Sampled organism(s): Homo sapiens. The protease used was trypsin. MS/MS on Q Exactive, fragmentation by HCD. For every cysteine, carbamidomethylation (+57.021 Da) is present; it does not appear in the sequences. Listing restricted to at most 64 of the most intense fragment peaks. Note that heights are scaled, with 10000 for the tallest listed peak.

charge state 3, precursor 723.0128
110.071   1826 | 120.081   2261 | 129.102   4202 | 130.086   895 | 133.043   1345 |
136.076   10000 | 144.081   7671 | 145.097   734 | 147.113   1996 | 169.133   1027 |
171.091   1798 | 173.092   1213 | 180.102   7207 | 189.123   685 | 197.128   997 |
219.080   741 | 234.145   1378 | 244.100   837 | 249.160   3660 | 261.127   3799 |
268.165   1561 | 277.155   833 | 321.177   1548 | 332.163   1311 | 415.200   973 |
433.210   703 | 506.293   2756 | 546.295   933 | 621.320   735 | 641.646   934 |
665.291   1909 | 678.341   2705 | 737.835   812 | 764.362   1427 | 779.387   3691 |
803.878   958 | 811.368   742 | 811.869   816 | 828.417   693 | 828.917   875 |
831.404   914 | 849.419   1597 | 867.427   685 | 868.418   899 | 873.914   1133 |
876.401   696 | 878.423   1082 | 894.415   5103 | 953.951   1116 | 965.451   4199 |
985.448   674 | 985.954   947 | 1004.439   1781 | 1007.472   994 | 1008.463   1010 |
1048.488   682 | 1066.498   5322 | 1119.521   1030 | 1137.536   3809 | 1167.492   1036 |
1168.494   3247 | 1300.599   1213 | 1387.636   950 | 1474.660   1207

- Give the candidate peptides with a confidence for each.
  LM[+15.9949]ATLFSSYATADTGDSGKSK (high)

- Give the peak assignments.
  147.113 → y1 +K
234.145 → y2 +S
506.293 → y5 +SGK
621.320 → y6 +D
678.341 → y7 +G
779.387 → y8 +T
894.415 → y9 +D
965.451 → y10 +A
1066.498 → y11 +T
1137.536 → y12 +A
1300.599 → y13 +Y
1387.636 → y14 +S
1474.660 → y15 +S
737.835 → y15++
811.368 → y16++ +F
953.951 → y19++ +ATL
261.127 → b2 +LM[+15.9949]
332.163 → b3 +A
433.210 → b4 +T
546.295 → b5 +L
867.427 → b8 +FSS
129.102 → y1-H2O
130.086 → y1-NH3
876.401 → y9-H2O
1048.488 → y11-H2O
1119.521 → y12-H2O
197.128 → b2-CH4SO
268.165 → b3-CH4SO
415.200 → b4-H2O
849.419 → b8-H2O
145.097 → internal AT-CO
173.092 → internal AT
219.080 → internal M[+15.9949]A
120.081 → Imm-F
136.076 → Imm-Y
811.869 → y16++ isotope